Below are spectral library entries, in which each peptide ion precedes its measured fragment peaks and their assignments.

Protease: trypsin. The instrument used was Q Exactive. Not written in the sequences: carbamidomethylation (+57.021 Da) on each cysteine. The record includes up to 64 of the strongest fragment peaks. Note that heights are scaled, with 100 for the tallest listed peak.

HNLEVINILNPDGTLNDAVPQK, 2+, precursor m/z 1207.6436
  198.125 = 2.3 int PQ-CO
  207.088 = 3.1
  226.119 = 33.9 int PQ
  252.109 = 23.0 b2
  258.146 = 5.9 y2-NH3
  275.171 = 3.3 y2
  334.295 = 2.6
  335.575 = 2.3
  337.188 = 4.5
  339.169 = 2.4 int NLE-H2O
  347.183 = 11.8 b3-H2O
  354.213 = 2.9 y3-H2O
  357.177 = 5.0 int NLE
  365.194 = 10.7 b3
  372.224 = 100.0 y3
  375.896 = 2.4
  388.397 = 7.3
  388.425 = 12.3
  388.465 = 6.5
  397.337 = 3.3
  456.245 = 2.9 int NLEV
  471.292 = 3.2 y4
  494.236 = 24.0 b4
  539.082 = 3.0
  546.929 = 2.7
  565.310 = 4.4 a5
  569.327 = 3.5
  575.293 = 3.8 b5-H2O
  593.304 = 33.7 b5
  598.286 = 4.8 int PDGTLN
  655.193 = 3.8
  695.298 = 4.8
  696.283 = 2.9
  706.389 = 20.3 b6
  713.311 = 6.7
  767.331 = 2.9
  784.342 = 3.9
  803.406 = 3.6 b7-NH3
  820.434 = 35.8 b7
  865.412 = 3.7
  883.416 = 6.9
  898.388 = 3.7
  917.493 = 3.9
  933.517 = 39.1 b8
  942.542 = 3.5
  1024.532 = 4.2
  1029.578 = 4.4 b9-NH3
  1042.548 = 10.7 y10
  1046.599 = 31.0 b9
  1110.547 = 3.7
  1143.619 = 4.6 b10-NH3
  1160.647 = 42.0 b10
  1254.636 = 34.6 y12
  1276.566 = 3.9
  1368.672 = 11.2 y13
  1481.761 = 12.6 y14
  1553.496 = 9.6
  1553.682 = 32.0
  1660.875 = 6.0
  1877.543 = 6.1
  1928.807 = 5.8
  2042.027 = 11.0
  2405.581 = 4.9
  2419.837 = 5.7
Estimated confidence: 99%

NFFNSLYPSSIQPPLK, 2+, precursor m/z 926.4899
  129.102 = 2.5 y1-H2O
  130.086 = 2.0 y1-NH3
  136.076 = 4.6 immonium Y
  147.113 = 3.1 y1
  183.150 = 1.7 int PL-CO
  201.124 = 2.2 int SL
  211.144 = 1.6 int PL
  217.098 = 3.1
  234.124 = 20.0 a2
  242.150 = 1.8 int IQ
  254.113 = 2.3 int PSS-H2O
  259.123 = 2.3
  260.197 = 2.0 y2
  262.119 = 16.2 b2
  272.124 = 1.7 int PSS
  295.144 = 1.7 int FF
  297.156 = 3.6 int NSL-H2O
  302.186 = 1.9
  308.197 = 2.3 int PPL
  315.166 = 3.5 int NSL
  326.207 = 11.9
  330.181 = 4.0
  331.141 = 4.5 int FNS-H2O
  349.151 = 6.0 int FNS
  357.215 = 2.1
  357.250 = 9.1 y3
  367.198 = 1.6
  380.161 = 2.6
  385.209 = 2.8 int PSSI
  391.175 = 3.2 b3-H2O
  392.161 = 2.6 b3-NH3
  403.157 = 3.0
  409.187 = 15.9 b3
  417.214 = 2.9
  436.292 = 9.8 y4-H2O
  444.225 = 2.7
  454.303 = 100.0 y4
  462.235 = 2.5 int FNSL
  477.249 = 2.3
  489.178 = 2.0
  495.257 = 2.2
  506.205 = 1.6 b4-NH3
  513.268 = 8.0 int PSSIQ
  546.272 = 2.2
  564.352 = 4.6
  565.336 = 8.5 y5-NH3
  575.229 = 1.9
  582.362 = 6.7 y5
  592.253 = 1.8 b5-H2O
  610.263 = 2.8 b5
  610.319 = 2.6 int PSSIQP
  661.299 = 4.0
  676.330 = 5.2
  678.325 = 2.9
  706.319 = 1.8 b6-NH3
  782.477 = 3.5 y7
  820.451 = 2.4
  869.509 = 3.2 y8
  949.535 = 2.8 y9-NH3
  966.563 = 78.4 y9
  1129.627 = 35.3 y10
  1242.705 = 5.4 y11
  1329.743 = 5.6 y12
  1443.780 = 3.5 y13
Estimated confidence: 99%

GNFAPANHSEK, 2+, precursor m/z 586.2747
  84.082 = 15.1 immonium K-NH3
  110.072 = 4.8 immonium H
  120.081 = 35.6 immonium F
  127.051 = 3.5
  129.103 = 13.9 y1-H2O
  130.087 = 13.9 y1-NH3
  136.076 = 22.7
  147.103 = 2.3
  147.113 = 13.5 y1
  155.046 = 4.1 b2-NH3
  172.072 = 28.7 b2
  198.088 = 3.0
  224.115 = 2.5
  245.461 = 2.2
  246.182 = 2.4
  268.966 = 2.9
  268.993 = 2.5
  269.014 = 2.7
  269.032 = 2.3
  274.119 = 11.3
  298.647 = 2.3 y5-H2O(2+)
  319.141 = 31.3 b3
  345.155 = 4.8
  345.210 = 2.4
  347.352 = 2.5
  350.157 = 2.8
  359.646 = 3.0
  363.189 = 4.6 y3
  367.213 = 2.6
  373.151 = 2.8 b4-NH3
  377.897 = 2.7
  392.203 = 3.7
  397.317 = 3.1
  397.345 = 6.7
  464.191 = 3.8
  484.887 = 3.4
  500.245 = 7.0 y4
  523.600 = 3.3
  554.777 = 2.3
  608.227 = 3.6
  614.289 = 5.1 y5
  618.261 = 3.8
  636.272 = 5.2 int PANHSE
  649.261 = 3.8
  654.287 = 3.9
  685.327 = 4.5 y6
  699.306 = 18.2
  710.601 = 4.9
  740.302 = 4.1
  756.636 = 3.9
  763.309 = 22.2
  764.300 = 4.1
  765.366 = 8.7
  782.380 = 100.0 y7
  833.503 = 4.1
  834.371 = 13.4
  853.414 = 5.2 y8
  862.366 = 11.2
  887.304 = 4.4
  898.379 = 6.3
  926.366 = 13.6
  933.439 = 8.9
  1061.797 = 5.0
  1107.546 = 28.6
Estimated confidence: 90%

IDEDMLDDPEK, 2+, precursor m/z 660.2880
  101.072 = 4.0
  102.055 = 4.0 immonium E
  104.053 = 2.9 immonium M
  110.071 = 2.6
  120.081 = 6.1
  129.103 = 14.2 y1-H2O
  130.086 = 4.4 y1-NH3
  136.076 = 4.7
  147.113 = 13.0 y1
  157.134 = 4.0
  175.119 = 4.2
  183.113 = 11.6
  186.124 = 4.1
  187.144 = 14.2
  199.108 = 4.9 int PE-CO
  201.124 = 22.6 a2
  213.087 = 1.6 int DP
  215.139 = 2.4
  217.082 = 5.5 int DE-CO
  217.137 = 1.9
  219.080 = 1.8 int DM-CO
  227.067 = 2.3 int DE-H2O
  227.103 = 14.3 int PE
  229.119 = 32.3 b2
  245.077 = 13.0 int DE
  245.114 = 1.7
  247.076 = 3.7 int DM
  258.145 = 6.0 y2-H2O
  276.155 = 5.7 y2
  337.188 = 1.8
  342.094 = 1.8 int DED-H2O
  342.130 = 2.4 int DPE
  344.147 = 3.3 int LDD
  346.151 = 1.9
  355.199 = 3.7 y3-H2O
  358.107 = 2.1 int EDM-H2O
  358.162 = 2.3 b3
  360.104 = 18.4 int DED
  360.158 = 2.1 int DML
  373.208 = 100.0 y3
  376.118 = 2.3 int EDM
  395.274 = 2.2
  416.263 = 4.3
  455.178 = 1.6 b4-H2O
  473.190 = 4.0 b4
  475.185 = 1.9 int DMLD
  488.236 = 24.3 y4
  491.146 = 5.8 int DEDM
  528.231 = 1.9
  603.263 = 27.4 y5
  642.323 = 1.8
  714.389 = 10.7
  716.348 = 31.7 y6
  719.254 = 1.8
  847.389 = 28.9 y7
  861.459 = 7.2
  918.504 = 18.2
  962.416 = 27.5 y8
  977.484 = 1.8
  1073.445 = 9.1 y9-H2O
  1091.453 = 29.9 y9
  1105.523 = 9.7
  1206.486 = 47.9 y10
  1360.360 = 1.9
Estimated confidence: 99%